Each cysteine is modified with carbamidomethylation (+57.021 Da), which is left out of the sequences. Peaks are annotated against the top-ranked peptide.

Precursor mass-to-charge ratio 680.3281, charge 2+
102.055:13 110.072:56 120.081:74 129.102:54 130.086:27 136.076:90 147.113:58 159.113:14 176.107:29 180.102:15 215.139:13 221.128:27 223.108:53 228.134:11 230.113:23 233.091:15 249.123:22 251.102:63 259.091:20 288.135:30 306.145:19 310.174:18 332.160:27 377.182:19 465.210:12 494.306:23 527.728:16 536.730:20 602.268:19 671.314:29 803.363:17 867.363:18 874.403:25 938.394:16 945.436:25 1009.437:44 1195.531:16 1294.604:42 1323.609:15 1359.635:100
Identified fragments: 102.06 -> a1, 110.07 -> Imm-H, 120.08 -> Imm-F, 129.10 -> y1-H2O, 130.09 -> y1-NH3, 147.11 -> y1, 259.09 -> b2, 494.31 -> y4, 671.31 -> prec-H2O++, 1195.53 -> b10-H2O, 1359.64 -> prec
Best hit: EEFAHDHPHIK - highly likely, 90%
Modified residues: none; Chemical formula: C61H86N18O18; Monoisotopic mass: 1358.6367 Da; Precursor error: +3.6 ppm; Intensity explained: 38%; Bonds covered: 3 of 10; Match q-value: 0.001; From protein: Malic enzyme (me3, A4QPA0); Location: 386-396; Protein's organism: Danio rerio; Neutral mass: 1358.642 Da; Residues whose order the peaks leave open: F3-H7, P8-I10

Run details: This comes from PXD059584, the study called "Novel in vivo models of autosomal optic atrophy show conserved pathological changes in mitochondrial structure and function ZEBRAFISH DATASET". Sample: Danio rerio. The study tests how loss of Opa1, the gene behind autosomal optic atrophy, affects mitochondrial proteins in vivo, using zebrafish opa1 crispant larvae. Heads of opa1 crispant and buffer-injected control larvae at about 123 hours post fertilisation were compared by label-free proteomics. Experimental condition: material: larval heads. Digestion: trypsin. Instrument | Q Exactive. Fragment m/z values are singly charged equivalents where a charge could be assigned, and as recorded otherwise.